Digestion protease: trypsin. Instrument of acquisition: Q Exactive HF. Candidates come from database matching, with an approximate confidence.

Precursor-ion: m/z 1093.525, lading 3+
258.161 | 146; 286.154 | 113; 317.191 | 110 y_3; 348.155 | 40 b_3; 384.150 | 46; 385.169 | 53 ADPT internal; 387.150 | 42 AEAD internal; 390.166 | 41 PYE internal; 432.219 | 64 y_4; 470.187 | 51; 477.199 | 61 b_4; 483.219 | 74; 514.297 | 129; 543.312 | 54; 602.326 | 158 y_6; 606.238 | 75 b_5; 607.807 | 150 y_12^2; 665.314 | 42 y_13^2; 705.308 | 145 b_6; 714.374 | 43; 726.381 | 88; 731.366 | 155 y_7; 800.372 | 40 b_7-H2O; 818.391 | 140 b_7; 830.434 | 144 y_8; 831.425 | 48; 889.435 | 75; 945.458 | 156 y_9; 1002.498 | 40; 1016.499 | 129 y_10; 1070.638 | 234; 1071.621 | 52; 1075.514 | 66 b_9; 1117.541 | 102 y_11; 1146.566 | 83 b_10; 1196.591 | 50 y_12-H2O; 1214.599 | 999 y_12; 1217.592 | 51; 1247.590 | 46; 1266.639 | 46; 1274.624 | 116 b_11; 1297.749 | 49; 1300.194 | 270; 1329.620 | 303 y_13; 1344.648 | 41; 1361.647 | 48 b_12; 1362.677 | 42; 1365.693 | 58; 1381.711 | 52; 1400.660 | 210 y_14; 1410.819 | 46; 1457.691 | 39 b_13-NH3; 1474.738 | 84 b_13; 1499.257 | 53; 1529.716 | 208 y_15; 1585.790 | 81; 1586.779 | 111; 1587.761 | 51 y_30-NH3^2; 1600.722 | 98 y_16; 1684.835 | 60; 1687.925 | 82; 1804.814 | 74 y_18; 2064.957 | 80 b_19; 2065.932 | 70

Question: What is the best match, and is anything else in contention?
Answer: SPYEEVLKEAQSLGFAEADPTADVEGLDAAR, high

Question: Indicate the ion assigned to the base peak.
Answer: The peak at m/z 1214.599 is y_12: the last 12 residues (PTADVEGLDAAR), charge 1+.

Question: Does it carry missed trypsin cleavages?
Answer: Cleavage did not occur after K8; the total is 1.